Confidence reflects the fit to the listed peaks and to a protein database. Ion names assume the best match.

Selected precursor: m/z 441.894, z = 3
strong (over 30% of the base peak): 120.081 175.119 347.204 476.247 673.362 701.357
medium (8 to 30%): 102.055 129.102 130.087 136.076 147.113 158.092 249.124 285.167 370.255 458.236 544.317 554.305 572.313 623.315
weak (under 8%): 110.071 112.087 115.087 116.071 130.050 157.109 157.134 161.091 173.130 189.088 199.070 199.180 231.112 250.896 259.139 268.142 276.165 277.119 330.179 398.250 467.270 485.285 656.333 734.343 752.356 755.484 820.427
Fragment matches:
102.06	immonium E
112.09	immonium R-NH3
120.08	immonium F
157.11	y_1-H2O
158.09	y_1-NH3
175.12	y_1
249.12	int EF-CO
259.14	y_2-NH3
268.14	b_2-NH3
276.17	y_2
277.12	int EF
285.17	b_2
330.18	y_3-NH3
347.20	y_3
370.26	a_3
398.25	b_3
458.24	y_4-H2O
467.27	b_4-H2O
476.25	y_4
485.29	b_4
544.32	a_5
554.31	b_5-H2O
572.31	b_5
623.32	y_5
673.36	a_6
701.36	b_6
734.34	y_6-H2O
752.36	y_6
Proposed sequence: RQLSSEFEATR
How sure: confident
Competing matches: none
Modifications: none
Monoisotopic mass: 1322.6579 Da
Bonds covered: 9 of 10
Observed mass: 1322.660 Da
Order not fixed by the main ion series: R1-Q2

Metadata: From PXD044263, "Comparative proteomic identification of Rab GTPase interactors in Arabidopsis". Sample source (organism): Arabidopsis thaliana. Experimental condition: strain: Col-0; material: roots; treatment: naphthyl acetic acid; dose: 5 µM; time: 3 days after treatment (17 days growth); medium: 0.3x Murashige and Skoog, 1% sucrose, liquid; extract: anti-GFP co-immunoprecipitation of crosslinked microsomes. The peptides come from proteins digested with trypsin. Note that the instrument was Q Exactive.